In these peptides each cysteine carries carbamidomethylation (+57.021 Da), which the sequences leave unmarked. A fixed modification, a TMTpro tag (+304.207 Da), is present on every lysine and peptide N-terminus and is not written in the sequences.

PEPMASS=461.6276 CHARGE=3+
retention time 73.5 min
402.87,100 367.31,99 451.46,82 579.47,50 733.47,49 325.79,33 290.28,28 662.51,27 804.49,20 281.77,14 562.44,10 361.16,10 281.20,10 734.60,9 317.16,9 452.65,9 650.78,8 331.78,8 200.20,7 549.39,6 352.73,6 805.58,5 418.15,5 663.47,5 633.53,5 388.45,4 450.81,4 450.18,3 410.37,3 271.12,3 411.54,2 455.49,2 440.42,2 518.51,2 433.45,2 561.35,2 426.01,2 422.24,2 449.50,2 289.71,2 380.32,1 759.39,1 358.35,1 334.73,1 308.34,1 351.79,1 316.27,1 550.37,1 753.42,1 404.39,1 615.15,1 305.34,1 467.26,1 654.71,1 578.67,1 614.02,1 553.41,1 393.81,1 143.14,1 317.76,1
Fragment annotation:
* 290.28 = y2++
* 325.79 = y3++
* 361.16 = y4++
* 367.31 = b4++
* 402.87 = b5++
* 451.46 = y1+
* 452.65 = y1+ isotope
* 549.39 = b2+
* 550.37 = b2+ isotope
* 562.44 = y2-NH3+
* 579.47 = y2+
* 633.53 = y3-NH3+
* 662.51 = b3+
* 663.47 = b3+ isotope
* 733.47 = b4+
* 734.60 = b4+ isotope
* 804.49 = b5+
* 805.58 = b5+ isotope
Best match: IMIAAQK (99%)
Chemical formula: C50[13C]14H113N11[15N]4O15S | Theoretical neutral mass: 1381.8612 Da | Mass error: -0.2 ppm | Intensity explained: 81% | Cleavages seen: 5 of 6 | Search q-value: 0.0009 | Measured neutral mass: 1381.861 Da | Residues the ladder does not order: I1-M2

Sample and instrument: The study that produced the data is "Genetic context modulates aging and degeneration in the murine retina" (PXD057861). The origin of the sample is Mus musculus. The protein sample was treated with trypsin for digestion. The mass spectrometer used was Orbitrap Eclipse, with CID as the fragmentation method. The fragment scans are low resolution (about ±0.5 m/z).